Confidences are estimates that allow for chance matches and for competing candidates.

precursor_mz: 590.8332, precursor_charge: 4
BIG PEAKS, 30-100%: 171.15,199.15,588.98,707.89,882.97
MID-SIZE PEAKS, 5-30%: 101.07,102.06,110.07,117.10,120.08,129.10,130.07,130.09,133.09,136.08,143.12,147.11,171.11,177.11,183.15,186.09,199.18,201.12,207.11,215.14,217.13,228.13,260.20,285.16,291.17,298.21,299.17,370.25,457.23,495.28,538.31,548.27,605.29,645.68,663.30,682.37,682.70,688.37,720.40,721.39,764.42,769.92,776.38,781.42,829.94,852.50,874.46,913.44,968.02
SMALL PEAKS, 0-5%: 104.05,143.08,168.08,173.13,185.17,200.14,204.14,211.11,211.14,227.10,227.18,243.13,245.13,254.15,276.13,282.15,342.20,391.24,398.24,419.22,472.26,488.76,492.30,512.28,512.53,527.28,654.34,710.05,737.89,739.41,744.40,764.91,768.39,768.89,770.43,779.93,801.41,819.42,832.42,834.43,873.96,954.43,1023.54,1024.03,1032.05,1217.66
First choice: VVVQGIPEVSRAVIHIDEQSGK (0.99)
Modifications: none; Elemental formula: C103H174N30O33; Backbone bonds with an ion: 13 of 21; From protein: DNA-directed RNA polymerase III subunit RPC1 (POLR3A, O14802); Protein positions: 1199-1220
Peak assignments: 882.97 = y16^2; 588.98 = y16^3; 171.15 = a2; 199.15 = b2; 285.16 = int VQG; 228.13 = int VQ; 968.02 = y18^2; 143.12 = int GI-28; 663.30 = y6; 299.17 = int QGI; 129.10 = y1-18; 147.11 = y1; 110.07 = imm. H; 186.09 = int QG; 645.68 = y18^3; 776.38 = y7; 130.09 = y1-17; 101.07 = imm. Q; 457.23 = y8^2; 171.11 = int GI; 183.15 = int IP-28; 913.44 = y8; 721.39 = y20^3; 548.27 = y5; 769.92 = y14^2; 102.06 = imm. E; 291.17 = y3; 874.46 = y16-17^2; 298.21 = b3; 688.37 = y19^3; 398.24 = int VQGI; 204.14 = y2; 200.14 = int VQ-28; 1023.54 = y19-17^2; 227.10 = int PE; 1032.05 = y19^2; 211.14 = int IP; 873.96 = y16-18^2; 419.22 = y4

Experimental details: Biological source: Homo sapiens. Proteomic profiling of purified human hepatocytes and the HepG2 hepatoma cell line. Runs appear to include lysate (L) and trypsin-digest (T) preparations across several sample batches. Conditions of this sample: method: Q Exactive, LC-MS/MS. Protein digestion was performed with trypsin. Spectra were acquired by HCD fragmentation.